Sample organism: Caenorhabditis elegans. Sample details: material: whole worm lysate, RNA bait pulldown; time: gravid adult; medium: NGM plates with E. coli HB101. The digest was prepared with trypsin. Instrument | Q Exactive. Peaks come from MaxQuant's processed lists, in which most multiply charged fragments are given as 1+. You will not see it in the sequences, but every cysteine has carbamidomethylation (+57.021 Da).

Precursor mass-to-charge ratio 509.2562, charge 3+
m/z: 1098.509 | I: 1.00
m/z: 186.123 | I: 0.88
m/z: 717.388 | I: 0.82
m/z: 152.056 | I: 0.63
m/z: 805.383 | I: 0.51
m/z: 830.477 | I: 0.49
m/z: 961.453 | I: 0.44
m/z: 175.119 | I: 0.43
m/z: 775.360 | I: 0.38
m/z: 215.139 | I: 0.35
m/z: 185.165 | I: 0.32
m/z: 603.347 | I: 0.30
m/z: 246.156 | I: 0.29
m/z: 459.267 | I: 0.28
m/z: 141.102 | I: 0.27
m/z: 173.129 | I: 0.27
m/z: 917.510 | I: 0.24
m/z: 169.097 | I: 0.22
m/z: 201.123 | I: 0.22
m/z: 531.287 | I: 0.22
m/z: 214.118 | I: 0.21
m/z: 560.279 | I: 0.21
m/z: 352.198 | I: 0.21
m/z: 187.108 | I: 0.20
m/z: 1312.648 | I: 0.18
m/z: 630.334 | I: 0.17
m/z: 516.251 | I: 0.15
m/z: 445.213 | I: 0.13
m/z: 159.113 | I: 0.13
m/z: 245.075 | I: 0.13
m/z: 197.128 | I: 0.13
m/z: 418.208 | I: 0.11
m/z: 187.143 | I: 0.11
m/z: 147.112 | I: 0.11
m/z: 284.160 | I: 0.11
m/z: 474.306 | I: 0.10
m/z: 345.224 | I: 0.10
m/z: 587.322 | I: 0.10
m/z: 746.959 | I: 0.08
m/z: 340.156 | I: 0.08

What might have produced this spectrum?
  NVTIHMDQQNVAR (confident, 99%)

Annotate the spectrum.
m/z 175.119: y1
m/z 186.123: a2
m/z 214.118: b2
m/z 246.156: y2
m/z 345.224: y3
m/z 352.198: internal TIH
m/z 459.267: y4
m/z 587.322: y5
m/z 961.453: y8
m/z 1098.509: y9
m/z 1312.648: y11

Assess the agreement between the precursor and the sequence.
Error in ppm: 0.0 (calculated m/z 509.2562).

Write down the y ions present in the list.
y1, y2, y3, y4, y5, y8, y9 and y11.